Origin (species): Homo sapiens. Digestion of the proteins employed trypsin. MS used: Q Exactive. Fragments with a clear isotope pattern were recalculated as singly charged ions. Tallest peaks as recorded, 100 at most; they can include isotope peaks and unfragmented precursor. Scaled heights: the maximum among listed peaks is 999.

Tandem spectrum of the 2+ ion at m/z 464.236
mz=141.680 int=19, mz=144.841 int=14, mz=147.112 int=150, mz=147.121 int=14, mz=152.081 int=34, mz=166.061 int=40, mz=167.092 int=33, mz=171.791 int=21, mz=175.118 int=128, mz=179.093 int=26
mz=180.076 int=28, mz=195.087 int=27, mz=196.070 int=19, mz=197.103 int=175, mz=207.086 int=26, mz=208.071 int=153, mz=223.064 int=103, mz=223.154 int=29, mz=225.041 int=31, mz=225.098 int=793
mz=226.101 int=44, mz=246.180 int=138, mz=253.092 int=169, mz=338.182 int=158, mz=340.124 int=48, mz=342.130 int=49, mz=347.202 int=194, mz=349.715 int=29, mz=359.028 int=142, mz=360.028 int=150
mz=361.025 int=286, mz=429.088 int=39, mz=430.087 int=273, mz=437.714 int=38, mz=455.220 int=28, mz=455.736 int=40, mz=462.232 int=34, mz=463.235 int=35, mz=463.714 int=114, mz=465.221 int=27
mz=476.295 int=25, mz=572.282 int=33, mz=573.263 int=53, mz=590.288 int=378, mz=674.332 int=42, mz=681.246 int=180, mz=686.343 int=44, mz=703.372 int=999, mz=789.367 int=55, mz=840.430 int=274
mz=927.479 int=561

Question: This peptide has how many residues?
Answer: It has 8 residues.

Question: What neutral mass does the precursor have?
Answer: Taking the proton mass 1.00728 off the m/z and then multiplying by 2 gives 926.457 Da.

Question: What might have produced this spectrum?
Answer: SHLQDATR
Reliability: confident

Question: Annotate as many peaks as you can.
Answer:
175.118,y1
197.103,a2
207.086,b2-H2O
225.098,b2
226.101,b2 13C
338.182,b3
347.202,y3
462.232,y4
572.282,y5-H2O
573.263,y5-NH3
590.288,y5
686.343,y6-NH3
703.372,y6
840.430,y7

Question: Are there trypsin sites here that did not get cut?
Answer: Missed sites: 0.

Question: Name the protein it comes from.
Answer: RNA-binding protein 10 (RBM10, P98175), residues 179 to 186.

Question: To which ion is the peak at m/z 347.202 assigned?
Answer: The peak at m/z 347.202 belongs to y3, i.e. the last 3 residues (ATR), charge 1+.

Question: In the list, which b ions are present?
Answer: b2 and b3.